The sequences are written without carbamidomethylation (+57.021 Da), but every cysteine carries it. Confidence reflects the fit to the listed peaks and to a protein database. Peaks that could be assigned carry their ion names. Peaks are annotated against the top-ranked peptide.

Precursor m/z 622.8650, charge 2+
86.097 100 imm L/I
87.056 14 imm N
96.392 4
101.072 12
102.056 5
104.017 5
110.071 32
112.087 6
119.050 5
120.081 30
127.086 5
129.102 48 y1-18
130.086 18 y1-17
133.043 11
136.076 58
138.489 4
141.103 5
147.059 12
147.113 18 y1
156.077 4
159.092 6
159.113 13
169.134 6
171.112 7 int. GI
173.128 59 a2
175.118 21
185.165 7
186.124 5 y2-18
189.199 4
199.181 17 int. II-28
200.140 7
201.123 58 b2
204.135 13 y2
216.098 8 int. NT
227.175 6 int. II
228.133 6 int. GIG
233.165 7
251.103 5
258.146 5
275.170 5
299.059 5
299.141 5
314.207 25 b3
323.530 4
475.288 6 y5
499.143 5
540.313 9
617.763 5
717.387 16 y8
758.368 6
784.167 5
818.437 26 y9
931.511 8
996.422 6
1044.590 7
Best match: TVIITGANTGIGK
Assignment confidence: 50%
Lower-ranked matches: TVLITGANTGIGK (prob. 50%)
Mass alone cannot separate the I and L versions.
Precursor neutral mass: 1243.715 Da

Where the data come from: The sample was prepared from Elysia crispata. Digestion of the proteins employed trypsin. Spectra from Q Exactive, fragmentation method HCD.